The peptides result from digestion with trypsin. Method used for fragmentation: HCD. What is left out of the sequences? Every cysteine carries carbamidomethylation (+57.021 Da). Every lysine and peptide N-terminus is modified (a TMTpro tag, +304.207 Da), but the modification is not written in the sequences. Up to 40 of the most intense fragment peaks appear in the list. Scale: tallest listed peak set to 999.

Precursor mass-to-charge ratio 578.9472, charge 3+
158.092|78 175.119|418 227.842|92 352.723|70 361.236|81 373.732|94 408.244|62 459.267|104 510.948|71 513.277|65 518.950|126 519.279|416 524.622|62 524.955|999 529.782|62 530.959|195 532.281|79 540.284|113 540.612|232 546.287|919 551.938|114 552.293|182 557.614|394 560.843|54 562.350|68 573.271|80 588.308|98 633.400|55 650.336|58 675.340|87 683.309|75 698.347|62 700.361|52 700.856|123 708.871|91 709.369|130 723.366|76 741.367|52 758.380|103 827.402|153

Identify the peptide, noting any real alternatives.
RERS[+79.9663]M[+15.9949]SENAVR [0.95]

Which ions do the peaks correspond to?
158.09 y1-NH3, 175.12 y1, 373.73 b3(2+), 408.24 b4-H3PO4(2+), 459.27 y4, 546.29 parent-H3PO4(3+), 557.61 parent-CH4SO(3+), 573.27 parent-NH3(3+), 588.31 y5, 675.34 y6, 758.38 y7-CH4SO

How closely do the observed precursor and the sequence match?
The calculated m/z comes out at 578.9474, for an error of -0.4 ppm.

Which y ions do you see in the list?
y1, y4, y5 and y6.